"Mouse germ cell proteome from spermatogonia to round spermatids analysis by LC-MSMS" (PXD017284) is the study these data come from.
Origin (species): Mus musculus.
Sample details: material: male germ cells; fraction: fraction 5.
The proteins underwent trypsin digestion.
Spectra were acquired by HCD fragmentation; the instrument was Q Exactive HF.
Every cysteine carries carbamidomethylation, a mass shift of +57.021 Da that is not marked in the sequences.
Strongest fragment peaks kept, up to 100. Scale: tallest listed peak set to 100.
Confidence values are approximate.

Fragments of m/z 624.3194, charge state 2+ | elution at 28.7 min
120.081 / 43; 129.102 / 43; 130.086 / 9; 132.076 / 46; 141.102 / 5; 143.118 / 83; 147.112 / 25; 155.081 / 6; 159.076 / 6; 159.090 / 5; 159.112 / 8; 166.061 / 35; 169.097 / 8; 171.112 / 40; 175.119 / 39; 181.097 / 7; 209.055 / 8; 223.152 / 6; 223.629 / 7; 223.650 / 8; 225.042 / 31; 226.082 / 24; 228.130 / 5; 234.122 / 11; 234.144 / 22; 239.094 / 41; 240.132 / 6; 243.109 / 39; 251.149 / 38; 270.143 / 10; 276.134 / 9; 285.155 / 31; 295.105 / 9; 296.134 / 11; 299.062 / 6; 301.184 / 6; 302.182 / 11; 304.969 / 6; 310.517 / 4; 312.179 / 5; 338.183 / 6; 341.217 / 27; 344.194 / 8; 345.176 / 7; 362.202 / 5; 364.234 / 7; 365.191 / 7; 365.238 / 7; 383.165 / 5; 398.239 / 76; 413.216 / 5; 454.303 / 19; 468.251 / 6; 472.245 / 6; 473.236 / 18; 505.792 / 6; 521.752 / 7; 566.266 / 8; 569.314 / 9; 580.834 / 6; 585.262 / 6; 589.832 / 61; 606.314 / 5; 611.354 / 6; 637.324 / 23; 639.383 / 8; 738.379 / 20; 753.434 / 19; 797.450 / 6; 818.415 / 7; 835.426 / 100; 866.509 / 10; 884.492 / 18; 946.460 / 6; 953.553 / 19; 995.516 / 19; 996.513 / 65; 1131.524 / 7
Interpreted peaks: 147.112 is y1 +K, 234.144 is y2 +S, 362.202 is y3 +Q, 637.324 is y5 +FQ, 738.379 is y6 +T, 835.426 is y7 +P, 171.112 is b2 +GL, 285.155 is b3 +N, 413.216 is b4 +Q, 129.102 is y1-H2O, 130.086 is y1-NH3, 344.194 is y3-H2O, 345.176 is y3-NH3, 472.245 is y4-H2O, 473.236 is y4-NH3, 946.460 is y8-NH3, 143.118 is a2, 120.081 is imm(F)
Proposed peptide: GLNQPTFQQSK (prob. 99%)
Molecular formula: C54H86N16O18 | Theoretical neutral mass: 1246.6306 Da | Precursor mass error: -5.1 ppm | Intensity explained: 35% | Bonds covered: 8 of 10 | Source protein: CCR4-NOT transcription complex subunit 1 (Cnot1, Q6ZQ08) | Organism: Mus musculus | Specificity: one end was not made by the enzyme | Residues whose order the peaks leave open: G1-L2, F7-Q8